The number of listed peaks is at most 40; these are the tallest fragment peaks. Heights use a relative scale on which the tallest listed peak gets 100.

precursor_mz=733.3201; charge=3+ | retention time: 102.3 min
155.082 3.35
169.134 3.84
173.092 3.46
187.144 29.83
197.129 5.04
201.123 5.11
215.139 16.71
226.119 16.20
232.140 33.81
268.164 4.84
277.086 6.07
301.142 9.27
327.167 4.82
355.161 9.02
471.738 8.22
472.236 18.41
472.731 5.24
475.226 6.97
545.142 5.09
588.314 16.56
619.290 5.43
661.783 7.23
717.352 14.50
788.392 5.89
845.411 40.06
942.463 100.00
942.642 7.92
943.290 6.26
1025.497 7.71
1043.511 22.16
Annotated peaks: y2 +GR (232.140), y4 +QD (475.226), y5 +I (588.314), y6 +E (717.352), y7 +A (788.392), y8 +G (845.411), y9 +P (942.463), y9++ (471.738), y10 +T (1043.511), b2 +IT (215.139), y10-H2O (1025.497), b2-H2O (197.129), b3-H2O (268.164), a2 (187.144), int PG (155.082), int TA (173.092), int VT (201.123), int PGA (226.119), int M[Oxidation]E (277.086), int TPGA (327.167), int PGAE (355.161)
Assignment: ITAEDC[Methylthio]TM[Oxidation]EVTPGAEIQDGR (confidence 90%)
Modifications: methylthio (MMTS) blocking on C6 and oxidation on M8 | Molecular formula: C87H144N24O36S3 | Monoisotopic mass: 2196.9337 Da | Intensity explained: 84% | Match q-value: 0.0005 | From protein: Pre-mRNA 3'-end-processing factor FIP1 (FIP1L1, Q6UN15)

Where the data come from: The sample analysed here came from Homo sapiens. Sample conditions: material: nuclear extract of leukemia cells; extract: BRD4 immunopurification, on-bead digest. Peptides were generated by digestion with trypsin. Spectra from Q Exactive, fragmentation method HCD.